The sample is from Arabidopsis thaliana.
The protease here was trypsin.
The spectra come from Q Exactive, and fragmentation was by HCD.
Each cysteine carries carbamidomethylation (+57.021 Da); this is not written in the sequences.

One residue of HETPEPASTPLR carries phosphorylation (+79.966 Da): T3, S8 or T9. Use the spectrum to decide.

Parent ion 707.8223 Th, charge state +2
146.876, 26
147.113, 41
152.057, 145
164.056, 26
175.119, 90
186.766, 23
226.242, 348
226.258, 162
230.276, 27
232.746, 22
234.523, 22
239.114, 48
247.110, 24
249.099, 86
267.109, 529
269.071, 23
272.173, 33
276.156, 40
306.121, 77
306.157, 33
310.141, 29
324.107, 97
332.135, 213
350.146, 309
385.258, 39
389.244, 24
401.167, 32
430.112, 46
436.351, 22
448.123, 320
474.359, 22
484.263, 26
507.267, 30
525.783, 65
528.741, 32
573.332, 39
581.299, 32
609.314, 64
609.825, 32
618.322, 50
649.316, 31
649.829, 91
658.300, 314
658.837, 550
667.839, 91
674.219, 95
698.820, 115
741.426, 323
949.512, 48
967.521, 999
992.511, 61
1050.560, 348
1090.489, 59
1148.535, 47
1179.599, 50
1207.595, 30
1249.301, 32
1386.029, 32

The observation of b3 at 448.123, y7 at 741.426 and y9 at 967.521 is consistent with T3 and inconsistent with S8. The fragment evidence, b3 at 448.123, y7 at 741.426 and y9 at 967.521, agrees with T3 but not with T9. So it is T3: HET[Phospho]PEPASTPLR.

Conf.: near certain
Peaks accounted for: 175.12 -> y1, 239.11 -> a2, 249.10 -> b2-H2O, 267.11 -> b2, 350.15 -> b3-H3PO4, 385.26 -> y3, 430.11 -> b3-H2O, 448.12 -> b3, 484.26 -> y9^2+, 525.78 -> y10-H3PO4^2+, 573.33 -> y5, 658.84 -> p-H3PO4^2+, 674.22 -> b5, 698.82 -> p-H2O^2+, 741.43 -> y7, 949.51 -> y9-H2O, 967.52 -> y9, 1050.56 -> y10-H3PO4, 1148.54 -> y10, 1179.60 -> y11-H3PO4